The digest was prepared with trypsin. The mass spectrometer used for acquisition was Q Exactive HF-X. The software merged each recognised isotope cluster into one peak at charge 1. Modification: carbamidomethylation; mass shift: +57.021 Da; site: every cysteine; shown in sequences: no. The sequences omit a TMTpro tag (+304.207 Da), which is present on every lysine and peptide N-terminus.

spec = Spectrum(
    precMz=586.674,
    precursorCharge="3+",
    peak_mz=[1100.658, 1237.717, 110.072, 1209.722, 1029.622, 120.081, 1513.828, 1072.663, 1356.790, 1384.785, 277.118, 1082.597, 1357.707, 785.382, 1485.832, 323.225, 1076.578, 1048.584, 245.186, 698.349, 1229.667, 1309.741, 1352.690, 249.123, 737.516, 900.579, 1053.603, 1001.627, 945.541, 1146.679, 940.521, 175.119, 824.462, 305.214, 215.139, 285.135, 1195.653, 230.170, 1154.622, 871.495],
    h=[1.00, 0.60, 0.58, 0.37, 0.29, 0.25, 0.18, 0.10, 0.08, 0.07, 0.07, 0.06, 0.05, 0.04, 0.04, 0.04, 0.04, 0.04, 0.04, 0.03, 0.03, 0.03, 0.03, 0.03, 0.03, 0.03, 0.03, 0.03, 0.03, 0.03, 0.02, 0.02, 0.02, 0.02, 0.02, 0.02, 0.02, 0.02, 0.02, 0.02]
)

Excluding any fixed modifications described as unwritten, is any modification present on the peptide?
Modifications to report: none.

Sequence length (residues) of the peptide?
9 amino acid residues.

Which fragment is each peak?
110.072 is H immonium, 120.081 is F immonium, 245.186 is y2+, 249.123 is internal-FE-CO, 277.118 is internal-FE, 285.135 is internal-HF, 305.214 is cleaved tag, 737.516 is b1+, 900.579 is b2+, 1001.627 is a3+, 1029.622 is b3+, 1072.663 is a4+, 1100.658 is b4+, 1209.722 is a5+, 1237.717 is b5+, 1356.790 is a6+, 1384.785 is b6+, 1485.832 is a7+, 1513.828 is b7+

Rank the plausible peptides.
KYEAHFELL
Probability: 99%
Lower-ranked matches: -

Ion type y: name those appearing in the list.
y2.

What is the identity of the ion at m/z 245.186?
Ion y2+ is the peak at m/z 245.186: the last 2 residues (LL), charge 1+.

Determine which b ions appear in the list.
b1, b2, b3, b4, b5, b6 and b7.